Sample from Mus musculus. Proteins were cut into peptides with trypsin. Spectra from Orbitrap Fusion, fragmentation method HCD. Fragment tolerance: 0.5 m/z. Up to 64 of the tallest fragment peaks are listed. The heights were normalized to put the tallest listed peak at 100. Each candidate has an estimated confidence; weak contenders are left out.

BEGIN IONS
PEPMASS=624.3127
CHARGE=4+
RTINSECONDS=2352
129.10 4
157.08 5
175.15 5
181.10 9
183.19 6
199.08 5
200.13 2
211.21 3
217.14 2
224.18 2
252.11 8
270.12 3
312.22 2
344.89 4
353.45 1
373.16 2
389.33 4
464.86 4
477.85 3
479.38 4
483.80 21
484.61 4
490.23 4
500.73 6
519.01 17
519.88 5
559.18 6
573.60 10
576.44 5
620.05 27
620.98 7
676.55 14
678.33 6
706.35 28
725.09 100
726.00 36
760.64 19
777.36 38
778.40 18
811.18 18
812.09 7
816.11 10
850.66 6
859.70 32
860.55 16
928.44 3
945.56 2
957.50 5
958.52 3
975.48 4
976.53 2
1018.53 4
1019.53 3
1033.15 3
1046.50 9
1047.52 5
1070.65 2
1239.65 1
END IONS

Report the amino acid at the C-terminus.
Arginine, written R.

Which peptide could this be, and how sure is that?
RDFASEAPTAPLSDACPLSPHRR
ID confidence: 0.99
Not ruled out: n/a

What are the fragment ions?
* 129.10 = a1+
* 157.08 = y1-H2O+
* 175.15 = y1+
* 389.33 = b7++
* 490.23 = b4+
* 519.01 = y9++
* 559.18 = b5-H2O+
* 573.60 = y16+++
* 576.44 = y10++
* 676.55 = y12++
* 678.33 = a6+
* 706.35 = b6+
* 725.09 = y13++
* 760.64 = y14++
* 777.36 = b7+
* 778.40 = b7+ isotope
* 811.18 = y15++
* 859.70 = y16++
* 957.50 = b9-H2O+
* 975.48 = b9+
* 976.53 = b9+ isotope
* 1046.50 = b10+
* 1047.52 = b10+ isotope

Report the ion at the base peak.
mz=725.09; ion=y13++; description=the last 13 residues (PLSDACPLSPHRR), charge 2+

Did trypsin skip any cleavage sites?
No cut occurred after R1 and R22, so the count is 2.

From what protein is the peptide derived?
Myosin phosphatase Rho-interacting protein (Mprip, P97434), residues 346 to 368; the same sequence is also encoded elsewhere (other genes: 1).